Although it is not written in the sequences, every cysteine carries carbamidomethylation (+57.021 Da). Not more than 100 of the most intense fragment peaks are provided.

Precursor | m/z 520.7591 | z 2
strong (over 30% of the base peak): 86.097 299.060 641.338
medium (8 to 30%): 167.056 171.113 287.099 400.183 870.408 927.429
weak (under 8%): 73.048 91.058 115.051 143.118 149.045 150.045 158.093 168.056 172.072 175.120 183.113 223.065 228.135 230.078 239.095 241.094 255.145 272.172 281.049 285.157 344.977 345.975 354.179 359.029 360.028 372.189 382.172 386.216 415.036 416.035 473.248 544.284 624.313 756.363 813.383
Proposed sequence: LGGGDPASNPR
ID confidence: 99%
Modified residues: none; Theoretical neutral mass: 1039.5047 Da; Precursor error: -1.0 ppm; Matched intensity: 70%; Bonds covered: 10 of 10; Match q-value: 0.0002; Measured neutral mass: 1039.504 Da; Order not shown by the fragments: none
What each peak is: immonium L/I = 86.097, internal GG = 115.051, a2+ = 143.118, y1-NH3+ = 158.093, b2+ = 171.113, internal GGG = 172.072, y1+ = 175.120, b3+ = 228.135, internal GGD = 230.078, y2-NH3+ = 255.145, y2+ = 272.172, b4+ = 285.157, internal GGGD = 287.099, a5+ = 372.189, b5-H2O+ = 382.172, y3+ = 386.216, b5+ = 400.183, y4+ = 473.248, y5+ = 544.284, y6-NH3+ = 624.313, y6+ = 641.338, y7+ = 756.363, y8+ = 813.383, y9+ = 870.408, y10+ = 927.429

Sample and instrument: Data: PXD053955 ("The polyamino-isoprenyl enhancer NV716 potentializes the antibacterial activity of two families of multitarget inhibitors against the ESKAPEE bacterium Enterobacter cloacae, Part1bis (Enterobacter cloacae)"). This one is from Enterobacter cloacae. The sample: strain: ATCC 23355; material: cell lysate; extract: streptavidin enrichment of click-labelled proteins. Protease for the digest: trypsin. Analysis was carried out on Q Exactive Plus. The peak lists were processed by MaxQuant, which moves fragments of known charge to their 1+ m/z.